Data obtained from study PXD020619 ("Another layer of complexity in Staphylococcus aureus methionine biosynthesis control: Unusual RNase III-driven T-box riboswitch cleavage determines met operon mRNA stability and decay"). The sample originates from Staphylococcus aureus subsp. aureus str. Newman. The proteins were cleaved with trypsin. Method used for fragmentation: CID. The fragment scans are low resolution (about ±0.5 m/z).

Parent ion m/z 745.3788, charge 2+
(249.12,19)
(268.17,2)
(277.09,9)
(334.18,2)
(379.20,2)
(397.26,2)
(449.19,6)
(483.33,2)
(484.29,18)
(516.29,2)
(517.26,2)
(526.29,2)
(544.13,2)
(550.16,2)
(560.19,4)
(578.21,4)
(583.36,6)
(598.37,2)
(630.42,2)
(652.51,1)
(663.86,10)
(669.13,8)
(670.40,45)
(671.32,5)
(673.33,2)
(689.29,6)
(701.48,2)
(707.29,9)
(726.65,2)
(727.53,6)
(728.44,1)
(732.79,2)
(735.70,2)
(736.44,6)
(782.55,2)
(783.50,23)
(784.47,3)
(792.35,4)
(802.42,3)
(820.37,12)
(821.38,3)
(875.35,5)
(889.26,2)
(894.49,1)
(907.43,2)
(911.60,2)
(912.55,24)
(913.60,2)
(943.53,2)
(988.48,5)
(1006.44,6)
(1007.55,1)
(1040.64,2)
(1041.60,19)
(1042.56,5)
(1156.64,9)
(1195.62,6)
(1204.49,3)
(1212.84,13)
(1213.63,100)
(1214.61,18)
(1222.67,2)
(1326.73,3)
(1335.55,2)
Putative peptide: YLGDEEISVSELK(+8.01) (confidence 99%)
Modified residues: a heavy SILAC label on K13; Chemical formula: C59[13C]6H104N12[15N]2O25; Error: -0.6 ppm; Share of listed intensity explained: 85%; Bond coverage: 12 of 12; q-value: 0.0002; Residues the ladder does not order: none
Interpreted peaks:
y2: 268.17
y3: 397.26
y4: 484.29
y5: 583.36
y6: 670.40
y7: 783.50
y8: 912.55
y9: 1041.60
y10: 1156.64
y11: 1213.63
y12: 1326.73
y12++: 663.86
b2: 277.09
b3: 334.18
b4: 449.19
b5: 578.21
b6: 707.29
b7: 820.37
b8: 907.43
b9: 1006.44
b11: 1222.67
b12: 1335.55
y8-H2O: 894.49
y11-H2O: 1195.62
b5-H2O: 560.19
b6-H2O: 689.29
b7-H2O: 802.42
b9-H2O: 988.48
b11-H2O: 1204.49
a2: 249.12
a7: 792.35
precursor-H2O++: 736.44
y6 isotope: 671.32
y7 isotope: 784.47
b7 isotope: 821.38
y8 isotope: 913.60
b9 isotope: 1007.55
y9 isotope: 1042.56
y11 isotope: 1214.61